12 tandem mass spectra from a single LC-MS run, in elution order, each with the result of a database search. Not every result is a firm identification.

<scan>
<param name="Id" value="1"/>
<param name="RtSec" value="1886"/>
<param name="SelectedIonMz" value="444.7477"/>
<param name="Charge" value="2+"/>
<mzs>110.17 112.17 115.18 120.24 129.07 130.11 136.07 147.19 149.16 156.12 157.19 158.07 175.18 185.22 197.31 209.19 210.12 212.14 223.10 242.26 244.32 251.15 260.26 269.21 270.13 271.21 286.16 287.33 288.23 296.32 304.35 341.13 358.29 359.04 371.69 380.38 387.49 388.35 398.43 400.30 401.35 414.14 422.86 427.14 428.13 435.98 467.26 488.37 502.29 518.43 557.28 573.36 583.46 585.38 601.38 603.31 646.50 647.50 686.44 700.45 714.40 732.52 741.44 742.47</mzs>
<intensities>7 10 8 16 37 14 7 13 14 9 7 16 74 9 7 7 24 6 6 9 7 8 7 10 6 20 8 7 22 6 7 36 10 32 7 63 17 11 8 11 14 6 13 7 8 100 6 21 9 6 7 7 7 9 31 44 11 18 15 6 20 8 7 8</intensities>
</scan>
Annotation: 175.18 y1 +R | 288.23 y2 +L | 488.37 y4 +TV | 603.31 y5 +D | 380.38 y6++ +R | 286.16 b2 +ER | 401.35 b3 +D | 502.29 b4 +T | 601.38 b5 +V | 714.40 b6 +L | 271.21 y2-NH3 | 585.38 y5-H2O | 741.44 y6-H2O | 742.47 y6-NH3 | 269.21 b2-NH3 | 583.46 b5-H2O | 573.36 a5 | 686.44 a6 | 435.98 p-H2O++
Candidates:
#1 ERDTVLR | high
Calculated monoisotopic mass: 887.4825 Da

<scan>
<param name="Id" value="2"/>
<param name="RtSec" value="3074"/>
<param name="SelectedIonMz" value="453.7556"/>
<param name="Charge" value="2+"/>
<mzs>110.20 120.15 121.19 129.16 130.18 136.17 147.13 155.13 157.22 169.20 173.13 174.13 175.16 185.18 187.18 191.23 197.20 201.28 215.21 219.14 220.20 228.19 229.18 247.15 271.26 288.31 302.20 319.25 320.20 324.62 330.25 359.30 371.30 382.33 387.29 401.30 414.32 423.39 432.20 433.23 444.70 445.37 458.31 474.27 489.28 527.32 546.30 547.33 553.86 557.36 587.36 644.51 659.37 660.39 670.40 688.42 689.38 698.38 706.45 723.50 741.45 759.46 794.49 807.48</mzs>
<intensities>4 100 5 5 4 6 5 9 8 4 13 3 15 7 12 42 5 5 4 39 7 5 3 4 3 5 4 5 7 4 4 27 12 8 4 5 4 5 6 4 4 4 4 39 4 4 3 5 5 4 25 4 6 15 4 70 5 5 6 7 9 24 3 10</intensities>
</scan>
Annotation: 175.16 y1 +R | 288.31 y2 +I | 359.30 y3 +A | 474.27 y4 +D | 587.36 y5 +L | 688.42 y6 +T | 759.46 y7 +A | 219.14 b2 +FA | 320.20 b3 +T | 157.22 y1-H2O | 271.26 y2-NH3 | 670.40 y6-H2O | 741.45 y7-H2O | 371.30 y7-H2O++ | 302.20 b3-H2O | 191.23 a2 | 689.38 y6 isotope
Candidates:
#1 FATLDAIR | high
Calculated monoisotopic mass: 905.4971 Da

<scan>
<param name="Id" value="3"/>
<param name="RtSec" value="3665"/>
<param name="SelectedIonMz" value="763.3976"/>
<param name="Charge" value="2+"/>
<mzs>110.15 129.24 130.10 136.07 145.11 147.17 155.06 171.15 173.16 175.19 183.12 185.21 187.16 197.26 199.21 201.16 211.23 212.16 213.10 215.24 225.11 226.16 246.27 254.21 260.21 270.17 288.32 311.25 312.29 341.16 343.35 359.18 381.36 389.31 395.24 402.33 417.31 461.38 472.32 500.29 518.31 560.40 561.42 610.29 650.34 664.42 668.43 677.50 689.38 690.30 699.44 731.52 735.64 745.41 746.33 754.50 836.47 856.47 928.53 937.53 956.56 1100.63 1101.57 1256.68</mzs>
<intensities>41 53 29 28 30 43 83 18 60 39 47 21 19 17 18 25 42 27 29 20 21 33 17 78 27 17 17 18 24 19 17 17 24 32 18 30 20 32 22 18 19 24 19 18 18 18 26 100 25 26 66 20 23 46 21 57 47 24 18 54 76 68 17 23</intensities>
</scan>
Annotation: 147.17 y1 +K | 246.27 y2 +V | 461.38 y4 +SQ | 560.40 y5 +V | 689.38 y6 +E | 836.47 y7 +F | 937.53 y8 +T | 1100.63 y9 +Y | 1256.68 y11 +GV | 677.50 y12++ +P | 173.16 b2 +TA | 270.17 b3 +P | 690.30 b7 | 129.24 y1-H2O | 155.06 b2-H2O | 145.11 a2 | 754.50 p-H2O++ | 136.07 imm Y | 1101.57 y9 isotope
Candidates:
#1 TAPGVYTFEVSQVK | high
Calculated monoisotopic mass: 1524.7824 Da

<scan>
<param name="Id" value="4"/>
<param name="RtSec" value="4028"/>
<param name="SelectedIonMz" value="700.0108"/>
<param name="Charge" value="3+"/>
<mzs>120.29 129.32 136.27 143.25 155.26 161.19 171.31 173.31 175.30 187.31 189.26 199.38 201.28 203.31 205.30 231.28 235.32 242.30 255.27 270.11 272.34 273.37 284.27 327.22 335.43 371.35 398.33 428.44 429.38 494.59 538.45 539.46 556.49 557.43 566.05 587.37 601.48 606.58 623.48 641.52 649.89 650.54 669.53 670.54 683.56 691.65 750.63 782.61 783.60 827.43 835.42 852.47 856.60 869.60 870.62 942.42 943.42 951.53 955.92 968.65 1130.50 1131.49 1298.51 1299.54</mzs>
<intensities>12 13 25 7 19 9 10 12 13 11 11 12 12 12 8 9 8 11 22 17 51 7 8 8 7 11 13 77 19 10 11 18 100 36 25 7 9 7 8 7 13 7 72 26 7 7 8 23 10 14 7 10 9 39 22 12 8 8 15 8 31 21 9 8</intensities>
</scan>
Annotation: 175.30 y1 +R | 272.34 y2 +P | 371.35 y3 +V | 428.44 y4 +G | 556.49 y5 +Q | 669.53 y6 +L | 335.43 y6++ | 782.61 y7 +L | 869.60 y8 +S | 968.65 y9 +V | 955.92 y16++ | 189.26 b2 +ST | 623.48 b5 +DYR | 852.47 b7 +DN | 1130.50 b9 +YD | 566.05 b9++ | 255.27 y2-NH3 | 538.45 y5-H2O | 539.46 y5-NH3 | 835.42 b7-NH3 | 649.89 b11-H2O++ | 161.19 a2 | 136.27 imm Y | 429.38 y4 isotope | 557.43 y5 isotope | 670.54 y6 isotope | 783.60 y7 isotope | 870.62 y8 isotope | 1131.49 b9 isotope
Candidates:
#1 STDYRDNYDVSLLQGVPR | high
Calculated monoisotopic mass: 2097.0127 Da

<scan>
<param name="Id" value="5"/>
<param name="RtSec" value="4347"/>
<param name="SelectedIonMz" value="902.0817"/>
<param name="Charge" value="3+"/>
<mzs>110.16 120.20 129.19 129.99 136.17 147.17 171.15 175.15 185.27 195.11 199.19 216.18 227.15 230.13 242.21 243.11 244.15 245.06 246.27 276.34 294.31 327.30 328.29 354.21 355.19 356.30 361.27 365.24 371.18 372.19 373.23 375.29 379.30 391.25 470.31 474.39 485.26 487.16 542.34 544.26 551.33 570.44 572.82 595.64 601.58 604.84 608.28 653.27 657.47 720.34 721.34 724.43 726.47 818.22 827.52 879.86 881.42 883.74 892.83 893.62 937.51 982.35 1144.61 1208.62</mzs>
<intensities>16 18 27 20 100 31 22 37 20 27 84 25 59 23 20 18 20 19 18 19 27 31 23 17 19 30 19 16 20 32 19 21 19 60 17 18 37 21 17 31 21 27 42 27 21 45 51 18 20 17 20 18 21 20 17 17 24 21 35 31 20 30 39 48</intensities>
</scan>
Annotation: 147.17 y1 +K | 294.31 y2 +M(ox) | 391.25 y3 +P | 551.33 y4 +C(cam) | 276.34 y4++ | 608.28 y5 +G | 721.34 y6 +L | 361.27 y6++ | 881.42 y7 +C(cam) | 982.35 y8 +T | 1208.62 y10 +PE | 604.84 y10++ | 227.15 b2 +LL | 356.30 b3 +E | 485.26 b4 +E | 726.47 b6 +IQ | 827.52 b7 +T | 129.19 y1-H2O | 937.51 b8-H2O | 199.19 a2 | 136.17 imm Y
Candidates:
#1 LLEEIQTQYTNYPETC(cam)LGC(cam)PM(ox)K | high
Calculated monoisotopic mass: 2703.2230 Da; Taxon: Salmonella phage

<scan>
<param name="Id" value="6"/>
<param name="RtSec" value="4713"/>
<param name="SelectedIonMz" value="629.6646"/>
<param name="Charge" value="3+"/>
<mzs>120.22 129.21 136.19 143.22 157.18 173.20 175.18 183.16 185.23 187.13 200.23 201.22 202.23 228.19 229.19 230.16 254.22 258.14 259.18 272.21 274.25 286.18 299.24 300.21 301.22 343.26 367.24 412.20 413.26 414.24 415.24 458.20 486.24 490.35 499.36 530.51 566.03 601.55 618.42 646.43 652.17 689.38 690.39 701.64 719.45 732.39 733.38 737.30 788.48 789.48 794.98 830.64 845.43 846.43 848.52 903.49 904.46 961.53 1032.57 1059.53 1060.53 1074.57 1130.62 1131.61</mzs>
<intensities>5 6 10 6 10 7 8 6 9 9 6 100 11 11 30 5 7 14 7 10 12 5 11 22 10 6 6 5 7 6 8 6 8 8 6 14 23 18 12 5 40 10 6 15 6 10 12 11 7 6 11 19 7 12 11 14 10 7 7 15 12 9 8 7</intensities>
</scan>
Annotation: 175.18 y1 +R | 274.25 y2 +V | 490.35 y4 +SE | 618.42 y5 +K | 689.38 y6 +A | 788.48 y7 +V | 903.49 y8 +D | 1059.53 y10 +GV | 530.51 y10++ | 1130.62 y11 +A | 566.03 y11++ | 601.55 y12++ +A | 652.17 y13++ +T | 701.64 y14++ +V | 737.30 y15++ +A | 229.19 b2 +DI | 300.21 b3 +A | 415.24 b4 +D | 486.24 b5 +A | 157.18 y1-H2O | 201.22 a2 | 272.21 a3 | 904.46 y8 isotope | 1060.53 y10 isotope
Candidates:
#1 DIADAVTAAGVDVAKSEVR | high
Calculated monoisotopic mass: 1885.9745 Da

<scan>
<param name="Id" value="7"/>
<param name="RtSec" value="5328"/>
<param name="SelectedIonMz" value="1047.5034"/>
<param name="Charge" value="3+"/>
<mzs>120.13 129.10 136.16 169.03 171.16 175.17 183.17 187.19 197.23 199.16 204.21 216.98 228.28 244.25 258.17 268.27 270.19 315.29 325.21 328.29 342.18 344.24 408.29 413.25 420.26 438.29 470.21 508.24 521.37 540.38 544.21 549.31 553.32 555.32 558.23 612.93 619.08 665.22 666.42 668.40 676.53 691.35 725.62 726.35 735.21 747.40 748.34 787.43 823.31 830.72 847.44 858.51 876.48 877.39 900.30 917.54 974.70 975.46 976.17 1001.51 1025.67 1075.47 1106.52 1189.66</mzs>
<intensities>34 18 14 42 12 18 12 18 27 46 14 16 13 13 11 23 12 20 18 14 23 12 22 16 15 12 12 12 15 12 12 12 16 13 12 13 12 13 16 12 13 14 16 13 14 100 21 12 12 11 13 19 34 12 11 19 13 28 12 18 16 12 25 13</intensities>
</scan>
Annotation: 204.21 y2 +GK | 420.26 y4 +SE | 549.31 y5 +E | 747.40 y7 +PT | 876.48 y8 +E | 975.46 y9 +V | 1106.52 y10 +M | 342.18 b3 +LID | 917.54 b8 | 129.10 y1-H2O | 691.35 b6-H2O | 199.16 a2 | 120.13 imm F | 136.16 imm Y | 748.34 y7 isotope | 877.39 y8 isotope
Candidates:
#1 LIDYGFHAPTM(ox)SFPVAGTLMVEPTESEGK | medium
#2 LIDYGFHAPTMSFPVAGTLM(ox)VEPTESEGK | very low
The peaks do not settle the modification site.

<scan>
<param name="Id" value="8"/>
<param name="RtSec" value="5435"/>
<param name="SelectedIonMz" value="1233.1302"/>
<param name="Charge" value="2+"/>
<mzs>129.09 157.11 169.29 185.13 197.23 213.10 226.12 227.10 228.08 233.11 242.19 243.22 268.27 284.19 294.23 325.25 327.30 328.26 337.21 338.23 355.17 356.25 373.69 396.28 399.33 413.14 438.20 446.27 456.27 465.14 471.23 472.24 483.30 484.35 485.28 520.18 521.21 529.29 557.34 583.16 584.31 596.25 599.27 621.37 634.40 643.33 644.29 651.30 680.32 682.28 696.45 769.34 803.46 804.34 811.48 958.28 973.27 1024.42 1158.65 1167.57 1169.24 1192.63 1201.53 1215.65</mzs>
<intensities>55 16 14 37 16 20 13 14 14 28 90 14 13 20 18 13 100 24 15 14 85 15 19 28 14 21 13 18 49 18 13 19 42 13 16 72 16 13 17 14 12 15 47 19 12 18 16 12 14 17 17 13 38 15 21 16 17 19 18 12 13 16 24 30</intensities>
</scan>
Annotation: 294.23 y2 +M(ox)K | 520.18 y4 +PE | 621.37 y5 +T | 185.13 b2 +SP | 242.19 b3 +G | 355.17 b4 +I | 483.30 b5 +K | 129.09 y1-H2O | 337.21 b4-H2O | 157.11 a2 | 327.30 a4 | 651.30 a7 | 356.25 b4 isotope | 484.35 b5 isotope | 521.21 y4 isotope
Candidates:
#1 SPGIKPVIEAWIEHTWTPEM(ox)K | fairly high
Calculated monoisotopic mass: 2464.2461 Da; Taxon: Salmonella phage

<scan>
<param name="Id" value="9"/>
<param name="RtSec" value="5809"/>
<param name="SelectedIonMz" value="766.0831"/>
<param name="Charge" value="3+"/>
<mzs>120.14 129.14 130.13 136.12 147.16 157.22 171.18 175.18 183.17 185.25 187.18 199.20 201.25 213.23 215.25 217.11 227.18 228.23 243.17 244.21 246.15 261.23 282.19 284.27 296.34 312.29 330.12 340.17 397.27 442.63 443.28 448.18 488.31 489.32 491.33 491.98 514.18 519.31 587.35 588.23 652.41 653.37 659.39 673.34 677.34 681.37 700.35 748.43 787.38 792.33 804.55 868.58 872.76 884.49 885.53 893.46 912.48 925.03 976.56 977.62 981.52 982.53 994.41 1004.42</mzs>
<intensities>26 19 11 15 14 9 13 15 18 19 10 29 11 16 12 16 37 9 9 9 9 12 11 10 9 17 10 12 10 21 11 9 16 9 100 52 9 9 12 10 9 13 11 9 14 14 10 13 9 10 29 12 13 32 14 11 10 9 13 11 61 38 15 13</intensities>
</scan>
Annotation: 175.18 y1 +R | 673.34 y6 | 787.38 y7 +N | 884.49 y8 +P | 981.52 y9 +P | 491.33 y9++ | 261.23 b2 +M(ox)L | 488.31 b4 +NI | 587.35 b5 +V | 700.35 b6 +L | 976.56 b8 +FE | 243.17 b2-H2O | 120.14 imm F | 885.53 y8 isotope | 977.62 b8 isotope | 982.53 y9 isotope
Candidates:
#1 M(ox)LNIVLFEPEIPPNTGNIIR | high
Calculated monoisotopic mass: 2295.2297 Da

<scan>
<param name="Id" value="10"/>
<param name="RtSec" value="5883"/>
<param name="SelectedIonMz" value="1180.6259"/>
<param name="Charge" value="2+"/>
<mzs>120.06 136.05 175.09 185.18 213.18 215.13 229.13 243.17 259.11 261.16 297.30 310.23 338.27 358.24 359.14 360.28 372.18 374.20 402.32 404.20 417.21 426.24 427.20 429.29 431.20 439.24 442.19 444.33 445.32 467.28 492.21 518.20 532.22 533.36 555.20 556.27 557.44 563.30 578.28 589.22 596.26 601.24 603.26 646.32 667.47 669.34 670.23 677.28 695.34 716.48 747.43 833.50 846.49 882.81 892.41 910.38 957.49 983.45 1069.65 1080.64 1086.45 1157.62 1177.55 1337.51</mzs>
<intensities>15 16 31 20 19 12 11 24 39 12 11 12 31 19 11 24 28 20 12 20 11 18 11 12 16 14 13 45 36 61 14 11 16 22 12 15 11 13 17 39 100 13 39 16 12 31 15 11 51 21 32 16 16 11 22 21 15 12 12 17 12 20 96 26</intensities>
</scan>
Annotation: 175.09 y1 +R | 404.20 y3 +TQ | 532.22 y4 +Q | 603.26 y5 +A | 716.48 y6 +I | 957.49 y8 +QI | 1086.45 y9 +E | 1157.62 y10 +A | 213.18 b2 +IV | 360.28 b3 +F | 601.24 b6 +LGA | 185.18 a2 | 120.06 imm F
Candidates:
#1 IVFLGAGSAGC(cam)GIAEQIIAQTQR | fairly high
Calculated monoisotopic mass: 2359.2318 Da

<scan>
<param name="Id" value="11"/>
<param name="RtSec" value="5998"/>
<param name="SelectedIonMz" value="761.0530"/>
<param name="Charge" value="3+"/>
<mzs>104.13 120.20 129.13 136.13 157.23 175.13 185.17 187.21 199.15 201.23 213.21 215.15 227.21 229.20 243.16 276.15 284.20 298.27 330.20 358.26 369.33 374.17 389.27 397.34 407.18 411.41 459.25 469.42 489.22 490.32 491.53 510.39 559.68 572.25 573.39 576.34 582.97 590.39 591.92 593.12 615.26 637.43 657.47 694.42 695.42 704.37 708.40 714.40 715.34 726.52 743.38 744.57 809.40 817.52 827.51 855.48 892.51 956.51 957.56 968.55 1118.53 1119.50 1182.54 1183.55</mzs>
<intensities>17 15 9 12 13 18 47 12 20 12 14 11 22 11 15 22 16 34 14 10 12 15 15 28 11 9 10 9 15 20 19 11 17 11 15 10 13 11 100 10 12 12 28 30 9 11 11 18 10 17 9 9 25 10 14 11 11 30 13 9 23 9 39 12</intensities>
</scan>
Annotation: 175.13 y1 +R | 276.15 y2 +T | 389.27 y3 +L | 490.32 y4 +T | 637.43 y5 +F | 694.42 y6 +G | 809.40 y7 +D | 956.51 y8 +M(ox) | 1182.54 y10 +PE | 591.92 y10++ | 657.47 y11++ +M | 185.17 b2 +IA | 298.27 b3 +L | 397.34 b4 +V | 510.39 b5 +L | 726.52 b7 +TD | 968.55 b9 +LE | 369.33 a4 | 157.23 a2 or y1-H2O | 104.13 imm M | 120.20 imm F | 695.42 y6 isotope | 957.56 y8 isotope | 1183.55 y10 isotope
Candidates:
#1 IALVLTDLEMPEM(ox)DGFTLTR | high
Calculated monoisotopic mass: 2280.1382 Da

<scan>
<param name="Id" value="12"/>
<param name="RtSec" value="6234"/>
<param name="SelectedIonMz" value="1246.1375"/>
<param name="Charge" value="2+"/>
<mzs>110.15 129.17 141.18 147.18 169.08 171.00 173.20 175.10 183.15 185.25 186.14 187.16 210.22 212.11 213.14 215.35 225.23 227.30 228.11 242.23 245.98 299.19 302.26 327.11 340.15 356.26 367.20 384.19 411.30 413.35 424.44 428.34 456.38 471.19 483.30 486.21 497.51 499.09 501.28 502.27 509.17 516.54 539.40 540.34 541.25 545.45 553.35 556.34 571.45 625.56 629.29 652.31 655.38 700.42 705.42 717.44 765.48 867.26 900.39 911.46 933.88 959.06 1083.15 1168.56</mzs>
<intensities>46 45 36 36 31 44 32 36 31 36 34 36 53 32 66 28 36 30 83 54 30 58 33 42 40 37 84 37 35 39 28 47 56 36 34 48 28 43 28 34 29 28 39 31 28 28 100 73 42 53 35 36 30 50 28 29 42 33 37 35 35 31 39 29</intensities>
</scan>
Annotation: 147.18 y1 +K | 367.20 y3 +GY | 553.35 y5 +AD | 652.31 y6 +V | 765.48 y7 +L | 1083.15 y21++ | 171.00 b2 +GL | 228.11 b3 +G | 327.11 b4 +V | 424.44 b5 +P | 129.17 y1-H2O
Candidates:
#1 GLGVPGGASGEETLLTTWLVADGYK | fairly high
Calculated monoisotopic mass: 2490.2642 Da

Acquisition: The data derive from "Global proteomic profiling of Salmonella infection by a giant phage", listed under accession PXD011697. The sample was prepared from Salmonella phage SPN3US. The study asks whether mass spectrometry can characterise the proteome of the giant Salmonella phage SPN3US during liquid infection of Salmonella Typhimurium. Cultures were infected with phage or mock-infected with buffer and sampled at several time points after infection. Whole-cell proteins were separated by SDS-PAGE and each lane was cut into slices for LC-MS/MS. Recorded for this sample: material: cells; medium: M9CA medium with glucose. enzyme=trypsin. These spectra were measured on Orbitrap Fusion Lumos. Fragment masses are of low resolution, good to about 0.5 m/z.